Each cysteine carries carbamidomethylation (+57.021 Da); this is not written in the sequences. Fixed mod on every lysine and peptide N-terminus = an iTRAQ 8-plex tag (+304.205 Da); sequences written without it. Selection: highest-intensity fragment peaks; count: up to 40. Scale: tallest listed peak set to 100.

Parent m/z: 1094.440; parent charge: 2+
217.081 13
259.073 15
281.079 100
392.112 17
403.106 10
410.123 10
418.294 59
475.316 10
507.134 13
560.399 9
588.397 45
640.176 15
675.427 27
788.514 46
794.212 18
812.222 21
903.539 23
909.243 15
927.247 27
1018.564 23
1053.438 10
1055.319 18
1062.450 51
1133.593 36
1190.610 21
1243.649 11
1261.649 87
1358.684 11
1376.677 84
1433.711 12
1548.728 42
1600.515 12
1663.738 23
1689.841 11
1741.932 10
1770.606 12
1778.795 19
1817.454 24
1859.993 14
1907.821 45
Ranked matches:
1. LGLSIDDDGADGDDDEM[Oxidation]D (99%)
Calculated monoisotopic mass: 2186.8952 Da
Intensity explained: 92%
Cleavages seen: 16 of 17
Order not shown by the fragments: M17-D18
Labelled peaks:
y2: 281.079
y3: 410.123
y5: 640.176
y7: 812.222
y8: 927.247
y10: 1055.319
y15: 1600.515
y17: 1770.606
b1: 418.294
b2: 475.316
b3: 588.397
b4: 675.427
b5: 788.514
b6: 903.539
b7: 1018.564
b8: 1133.593
b9: 1190.610
b10: 1261.649
b11: 1376.677
b12: 1433.711
b13: 1548.728
b14: 1663.738
b15: 1778.795
b16: 1907.821
y2-CH4SO: 217.081
y3-H2O: 392.112
y4-H2O: 507.134
y7-H2O: 794.212
y8-H2O: 909.243
b10-H2O: 1243.649
b11-H2O: 1358.684
a3: 560.399
prec-CH4SO++: 1062.450
int DDDG: 403.106

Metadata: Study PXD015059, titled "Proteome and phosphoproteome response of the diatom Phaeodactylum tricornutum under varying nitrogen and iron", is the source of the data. The biological source of the sample is Phaeodactylum tricornutum. Sample conditions: material: cells; fraction: fraction 4. Acquisition was done on LTQ Orbitrap Velos.